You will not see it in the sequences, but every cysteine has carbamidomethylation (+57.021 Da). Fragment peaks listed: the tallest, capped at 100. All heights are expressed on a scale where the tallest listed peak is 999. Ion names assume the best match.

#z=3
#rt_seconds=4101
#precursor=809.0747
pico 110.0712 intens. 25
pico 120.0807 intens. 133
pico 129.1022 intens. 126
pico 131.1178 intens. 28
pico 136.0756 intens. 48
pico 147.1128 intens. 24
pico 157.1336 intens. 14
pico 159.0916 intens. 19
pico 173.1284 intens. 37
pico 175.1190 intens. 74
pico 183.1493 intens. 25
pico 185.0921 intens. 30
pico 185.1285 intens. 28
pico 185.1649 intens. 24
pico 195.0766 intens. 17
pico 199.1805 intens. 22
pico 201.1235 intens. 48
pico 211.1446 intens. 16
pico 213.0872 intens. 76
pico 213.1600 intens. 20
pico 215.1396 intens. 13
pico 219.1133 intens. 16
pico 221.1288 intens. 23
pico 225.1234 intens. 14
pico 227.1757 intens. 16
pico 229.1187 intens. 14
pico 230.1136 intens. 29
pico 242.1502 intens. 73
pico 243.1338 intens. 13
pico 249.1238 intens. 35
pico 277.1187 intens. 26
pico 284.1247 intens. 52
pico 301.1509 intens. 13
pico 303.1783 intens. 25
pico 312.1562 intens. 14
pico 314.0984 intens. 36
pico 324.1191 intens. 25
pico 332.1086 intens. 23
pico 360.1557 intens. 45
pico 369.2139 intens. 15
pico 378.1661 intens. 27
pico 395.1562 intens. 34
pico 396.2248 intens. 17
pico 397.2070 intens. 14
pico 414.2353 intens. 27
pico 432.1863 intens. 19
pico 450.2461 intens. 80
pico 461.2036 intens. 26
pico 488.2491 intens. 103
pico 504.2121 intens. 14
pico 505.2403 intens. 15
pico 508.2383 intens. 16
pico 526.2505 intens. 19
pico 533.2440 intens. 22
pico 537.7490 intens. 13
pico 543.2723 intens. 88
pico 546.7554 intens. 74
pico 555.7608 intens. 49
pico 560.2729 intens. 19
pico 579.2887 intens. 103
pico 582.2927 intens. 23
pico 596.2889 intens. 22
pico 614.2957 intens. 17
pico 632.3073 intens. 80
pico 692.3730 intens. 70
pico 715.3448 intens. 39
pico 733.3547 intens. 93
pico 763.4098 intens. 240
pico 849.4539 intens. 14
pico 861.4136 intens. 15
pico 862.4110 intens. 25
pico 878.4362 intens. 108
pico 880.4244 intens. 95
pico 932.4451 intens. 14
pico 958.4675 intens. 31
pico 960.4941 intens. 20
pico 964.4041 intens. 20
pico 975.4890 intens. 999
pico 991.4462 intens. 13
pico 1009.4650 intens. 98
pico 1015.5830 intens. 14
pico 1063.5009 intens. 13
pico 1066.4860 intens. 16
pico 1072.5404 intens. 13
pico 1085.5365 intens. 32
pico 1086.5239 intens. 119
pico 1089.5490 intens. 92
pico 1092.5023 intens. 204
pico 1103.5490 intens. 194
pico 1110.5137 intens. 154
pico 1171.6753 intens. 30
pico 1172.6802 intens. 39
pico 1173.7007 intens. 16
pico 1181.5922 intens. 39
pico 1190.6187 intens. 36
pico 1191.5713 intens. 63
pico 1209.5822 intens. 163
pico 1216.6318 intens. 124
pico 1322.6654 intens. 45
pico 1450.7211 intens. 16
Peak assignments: [(120.0807, "Imm-F"), (157.1336, "internal AL-CO"), (173.1284, "internal TV-CO"), (175.1190, "y1"), (185.0921, "internal PD-CO"), (185.1285, "internal AL"), (185.1649, "internal VI-CO"), (201.1235, "internal TV"), (213.0872, "internal PD"), (213.1600, "internal VI"), (215.1396, "internal LE-CO"), (221.1288, "internal TF-CO"), (225.1234, "internal LE-H2O"), (242.1502, "internal IQ"), (243.1338, "internal LE"), (249.1238, "internal TF"), (277.1187, "internal FE"), (284.1247, "internal PDA"), (303.1783, "y2"), (360.1557, "internal TFE-H2O"), (378.1661, "internal TFE"), (397.2070, "internal PDAL"), (432.1863, "b4"), (450.2461, "y3"), (488.2491, "y8²⁺"), (505.2403, "b9²⁺"), (526.2505, "internal PDALE"), (533.2440, "b5"), (543.2723, "y9-H2O²⁺"), (546.7554, "b10-H2O²⁺"), (555.7608, "b10²⁺"), (579.2887, "y4"), (596.2889, "b11-H2O²⁺"), (614.2957, "b6-H2O"), (632.3073, "b6"), (692.3730, "y5"), (715.3448, "b7-H2O"), (733.3547, "b7"), (763.4098, "y6"), (861.4136, "y7-NH3"), (862.4110, "b8-H2O"), (878.4362, "y7"), (880.4244, "b8"), (958.4675, "y8-NH3"), (975.4890, "y8"), (991.4462, "b9-H2O"), (1009.4650, "b9"), (1085.5365, "y9-H2O"), (1086.5239, "y9-NH3"), (1092.5023, "b10-H2O"), (1103.5490, "y9"), (1110.5137, "b10"), (1181.5922, "a11"), (1191.5713, "b11-H2O"), (1209.5822, "b11"), (1216.6318, "y10"), (1322.6654, "b12"), (1450.7211, "b13")]
Call: KMGDTVTFETVIQPDALEFQR
Probability: 0.99
Modifications: none
Elemental formula: C107H169N27O35S
Theoretical neutral mass: 2424.1995 Da
Precursor mass error: +1.1 ppm
Bonds covered: 17 of 20
Precursor neutral mass: 2424.202 Da

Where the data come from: Digest: trypsin. How were the spectra acquired? On Orbitrap Exploris 480, using HCD.